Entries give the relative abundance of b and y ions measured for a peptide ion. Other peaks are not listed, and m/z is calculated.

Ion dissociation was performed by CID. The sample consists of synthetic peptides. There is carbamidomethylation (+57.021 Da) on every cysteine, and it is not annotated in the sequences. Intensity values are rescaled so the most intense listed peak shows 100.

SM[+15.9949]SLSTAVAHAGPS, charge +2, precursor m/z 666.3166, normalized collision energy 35
mz:203.103 ab:5 (y2)
mz:235.075 ab:7 (b2)
mz:260.124 ab:2 (y3)
mz:322.107 ab:6 (b3)
mz:331.161 ab:4 (y4)
mz:435.191 ab:6 (b4)
mz:468.220 ab:15 (y5)
mz:501.240 ab:2 (b10++)
mz:522.223 ab:6 (b5)
mz:536.758 ab:2 (b11++)
mz:539.257 ab:41 (y6)
mz:549.283 ab:4 (y12++)
mz:565.269 ab:8 (b12++)
mz:613.795 ab:66 (b13++)
mz:622.801 ab:11 (y13++)
mz:623.271 ab:6 (b6)
mz:638.326 ab:100 (y7)
mz:694.308 ab:4 (b7)
mz:709.363 ab:19 (y8)
mz:793.376 ab:9 (b8)
mz:810.410 ab:24 (y9)
mz:864.413 ab:6 (b9)
mz:897.442 ab:48 (y10)
mz:1001.472 ab:9 (b10)
mz:1010.527 ab:35 (y11)
mz:1072.509 ab:6 (b11)
mz:1097.559 ab:28 (y12)
mz:1129.531 ab:22 (b12)

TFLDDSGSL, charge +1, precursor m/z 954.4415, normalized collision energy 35
mz:362.207 ab:4 (b3)
mz:363.187 ab:2 (y4)
mz:477.234 ab:12 (b4)
mz:478.214 ab:10 (y5)
mz:592.261 ab:33 (b5)
mz:593.241 ab:29 (y6)
mz:679.293 ab:34 (b6)
mz:706.325 ab:58 (y7)
mz:736.315 ab:35 (b7)
mz:823.347 ab:100 (b8)
mz:853.394 ab:2 (y8)

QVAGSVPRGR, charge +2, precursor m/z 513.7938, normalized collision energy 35
mz:175.119 ab:36 (y1)
mz:228.134 ab:25 (b2)
mz:232.140 ab:30 (y2)
mz:292.685 ab:3 (y5++)
mz:299.171 ab:13 (b3)
mz:336.201 ab:13 (y6++)
mz:356.193 ab:31 (b4)
mz:364.712 ab:30 (y7++)
mz:388.242 ab:6 (y3)
mz:398.227 ab:12 (b8++)
mz:400.230 ab:64 (y8++)
mz:426.738 ab:51 (b9++)
mz:443.225 ab:12 (b5)
mz:449.764 ab:39 (y9++)
mz:485.294 ab:90 (y4)
mz:542.293 ab:10 (b6)
mz:584.363 ab:24 (y5)
mz:639.346 ab:9 (b7)
mz:671.395 ab:37 (y6)
mz:728.416 ab:55 (y7)
mz:795.447 ab:13 (b8)
mz:799.453 ab:100 (y8)
mz:852.469 ab:27 (b9)

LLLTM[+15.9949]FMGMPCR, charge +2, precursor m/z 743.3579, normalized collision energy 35
mz:227.175 ab:3 (b2)
mz:335.150 ab:2 (y2)
mz:340.259 ab:2 (b3)
mz:432.202 ab:100 (y3)
mz:441.307 ab:4 (b4)
mz:523.208 ab:2 (y8++)
mz:563.243 ab:13 (y4)
mz:573.732 ab:7 (y9++)
mz:588.343 ab:6 (b5)
mz:620.264 ab:31 (y5)
mz:630.274 ab:22 (y10++)
mz:686.816 ab:9 (y11++)
mz:735.411 ab:54 (b6)
mz:751.305 ab:11 (y6)
mz:866.451 ab:11 (b7)
mz:898.373 ab:13 (y7)
mz:923.473 ab:10 (b8)
mz:1045.409 ab:7 (y8)
mz:1054.513 ab:55 (b9)
mz:1146.456 ab:15 (y9)
mz:1151.566 ab:3 (b10)
mz:1259.540 ab:7 (y10)
mz:1311.597 ab:4 (b11)

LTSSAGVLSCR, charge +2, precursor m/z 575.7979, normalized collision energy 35
mz:175.119 ab:2 (y1)
mz:215.139 ab:12 (b2)
mz:302.171 ab:2 (b3)
mz:335.150 ab:23 (y2)
mz:381.700 ab:2 (y7++)
mz:389.203 ab:5 (b4)
mz:422.182 ab:88 (y3)
mz:425.216 ab:5 (y8++)
mz:460.240 ab:52 (b5)
mz:468.732 ab:16 (y9++)
mz:517.262 ab:8 (b6)
mz:519.256 ab:10 (y10++)
mz:535.266 ab:94 (y4)
mz:616.330 ab:19 (b7)
mz:634.334 ab:18 (y5)
mz:691.356 ab:100 (y6)
mz:729.414 ab:26 (b8)
mz:762.393 ab:20 (y7)
mz:816.446 ab:5 (b9)
mz:849.425 ab:14 (y8)
mz:936.457 ab:51 (y9)
mz:976.477 ab:2 (b10)
mz:1037.504 ab:1 (y10)

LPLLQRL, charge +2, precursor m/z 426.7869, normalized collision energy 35
mz:211.144 ab:10 (b2)
mz:288.203 ab:2 (y2)
mz:321.719 ab:5 (y5++)
mz:324.228 ab:7 (b3)
mz:361.240 ab:6 (b6++)
mz:370.245 ab:100 (y6++)
mz:416.262 ab:13 (y3)
mz:437.312 ab:1 (b4)
mz:529.346 ab:16 (y4)
mz:642.430 ab:25 (y5)
mz:721.472 ab:1 (b6)
mz:739.482 ab:8 (y6)

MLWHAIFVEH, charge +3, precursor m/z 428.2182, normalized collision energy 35
mz:156.077 ab:3 (y1)
mz:245.132 ab:13 (b2)
mz:266.132 ab:4 (y4++)
mz:284.639 ab:2 (b4++)
mz:285.119 ab:2 (y2)
mz:320.157 ab:3 (b5++)
mz:322.674 ab:2 (y5++)
mz:358.192 ab:1 (y6++)
mz:376.699 ab:8 (b6++)
mz:384.188 ab:6 (y3)
mz:519.761 ab:100 (y8++)
mz:531.256 ab:24 (y4)
mz:568.270 ab:3 (b4)
mz:576.303 ab:56 (y9++)
mz:639.307 ab:3 (b5)
mz:644.340 ab:4 (y5)
mz:715.377 ab:7 (y6)
mz:752.391 ab:2 (b6)
mz:852.436 ab:1 (y7)

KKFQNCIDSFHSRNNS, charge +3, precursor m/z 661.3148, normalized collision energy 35
mz:257.197 ab:5 (b2)
mz:357.668 ab:30 (y6++)
mz:404.266 ab:4 (b3)
mz:431.202 ab:7 (y7++)
mz:460.245 ab:4 (b7++)
mz:474.718 ab:56 (y8++)
mz:490.237 ab:11 (y4)
mz:517.758 ab:14 (b8++)
mz:532.324 ab:9 (b4)
mz:561.274 ab:6 (b9++)
mz:577.269 ab:60 (y5)
mz:588.773 ab:10 (y10++)
mz:634.808 ab:11 (b10++)
mz:646.367 ab:8 (b5)
mz:668.789 ab:2 (y11++)
mz:703.338 ab:33 (b11++)
mz:714.328 ab:46 (y6)
mz:725.810 ab:17 (y12++)
mz:746.854 ab:9 (b12++)
mz:789.839 ab:7 (y13++)
mz:806.398 ab:3 (b6)
mz:824.904 ab:5 (b13++)
mz:861.396 ab:11 (y7)
mz:863.374 ab:100 (y14++)
mz:881.926 ab:4 (b14++)
mz:919.482 ab:17 (b7)
mz:927.421 ab:65 (y15++)
mz:938.947 ab:3 (b15++)
mz:948.428 ab:19 (y8)
mz:1034.509 ab:31 (b8)
mz:1063.455 ab:15 (y9)
mz:1121.541 ab:4 (b9)
mz:1176.539 ab:2 (y10)
mz:1268.609 ab:7 (b10)
mz:1450.613 ab:1 (y12)

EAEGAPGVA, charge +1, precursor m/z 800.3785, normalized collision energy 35
mz:343.198 ab:99 (y4)
mz:414.235 ab:5 (y5)
mz:458.188 ab:9 (b5)
mz:471.256 ab:4 (y6)
mz:555.241 ab:4 (b6)
mz:600.299 ab:7 (y7)
mz:612.262 ab:4 (b7)
mz:671.336 ab:1 (y8)
mz:711.331 ab:100 (b8)

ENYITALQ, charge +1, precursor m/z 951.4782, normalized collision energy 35
mz:407.156 ab:2 (b3)
mz:432.245 ab:10 (y4)
mz:520.240 ab:2 (b4)
mz:545.329 ab:4 (y5)
mz:621.288 ab:6 (b5)
mz:692.325 ab:43 (b6)
mz:708.393 ab:7 (y6)
mz:805.409 ab:100 (b7)

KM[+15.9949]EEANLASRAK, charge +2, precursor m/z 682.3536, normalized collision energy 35
mz:276.138 ab:2 (b2)
mz:374.251 ab:2 (y3)
mz:405.180 ab:3 (b3)
mz:461.283 ab:7 (y4)
mz:480.267 ab:1 (y9++)
mz:532.320 ab:10 (y5)
mz:534.223 ab:3 (b4)
mz:544.788 ab:3 (y10++)
mz:573.782 ab:9 (b10++)
mz:605.260 ab:3 (b5)
mz:609.301 ab:17 (b11++)
mz:618.306 ab:100 (y11++)
mz:645.404 ab:6 (y6)
mz:759.447 ab:6 (y7)
mz:830.484 ab:10 (y8)
mz:832.387 ab:4 (b7)
mz:903.424 ab:2 (b8)
mz:959.527 ab:6 (y9)
mz:1088.569 ab:12 (y10)
mz:1146.557 ab:1 (b10)
mz:1217.594 ab:1 (b11)
mz:1235.605 ab:4 (y11)

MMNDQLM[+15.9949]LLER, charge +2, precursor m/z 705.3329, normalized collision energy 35
mz:263.088 ab:6 (b2)
mz:304.162 ab:48 (y2)
mz:339.186 ab:2 (y5++)
mz:377.131 ab:8 (b3)
mz:417.246 ab:90 (y3)
mz:459.758 ab:4 (y7++)
mz:492.158 ab:10 (b4)
mz:517.271 ab:6 (y8++)
mz:530.330 ab:100 (y4)
mz:574.292 ab:40 (y9++)
mz:620.217 ab:20 (b5)
mz:639.813 ab:38 (y10++)
mz:677.365 ab:70 (y5)
mz:733.301 ab:14 (b6)
mz:790.449 ab:16 (y6)
mz:880.336 ab:30 (b7)
mz:918.508 ab:16 (y7)
mz:993.420 ab:34 (b8)
mz:1033.535 ab:16 (y8)
mz:1106.504 ab:28 (b9)
mz:1147.578 ab:26 (y9)
mz:1235.547 ab:18 (b10)
mz:1278.618 ab:2 (y10)

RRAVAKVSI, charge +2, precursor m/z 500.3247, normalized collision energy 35
mz:219.134 ab:17 (y2)
mz:313.210 ab:6 (b2)
mz:341.727 ab:89 (b6++)
mz:391.261 ab:56 (b7++)
mz:422.274 ab:61 (y8++)
mz:434.777 ab:78 (b8++)
mz:446.297 ab:17 (y4)
mz:483.315 ab:100 (b4)
mz:554.352 ab:11 (b5)
mz:687.440 ab:11 (y7)